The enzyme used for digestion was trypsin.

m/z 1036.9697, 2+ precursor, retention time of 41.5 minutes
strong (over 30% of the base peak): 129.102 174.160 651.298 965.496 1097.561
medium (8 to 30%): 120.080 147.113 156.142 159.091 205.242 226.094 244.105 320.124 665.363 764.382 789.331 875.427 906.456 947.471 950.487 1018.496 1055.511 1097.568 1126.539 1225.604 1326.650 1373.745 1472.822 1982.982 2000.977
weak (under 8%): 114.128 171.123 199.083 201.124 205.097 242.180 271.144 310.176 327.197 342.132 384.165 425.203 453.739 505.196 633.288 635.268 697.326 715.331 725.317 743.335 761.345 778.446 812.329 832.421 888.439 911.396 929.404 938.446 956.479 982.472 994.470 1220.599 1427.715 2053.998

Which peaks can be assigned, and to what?
y1 (147.113), y2 (310.176), y3 (425.203), y5 (651.298), y6 (764.382), y8 (1055.511), y9 (1126.539), y10 (1225.604), y11 (1326.650), y12 (1427.715), y1-H2O (129.102), y5-H2O (633.288), b8-H2O (929.404), internal PED (342.132), internal PEDY (505.196), Imm-W (159.091)

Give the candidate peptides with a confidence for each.
ENWSETTVAYQIPEDYK
Match confidence: 90%

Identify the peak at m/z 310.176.
m/z 310.176 = y2; the last 2 residues (YK), charge 1+.

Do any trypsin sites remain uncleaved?
No site was missed.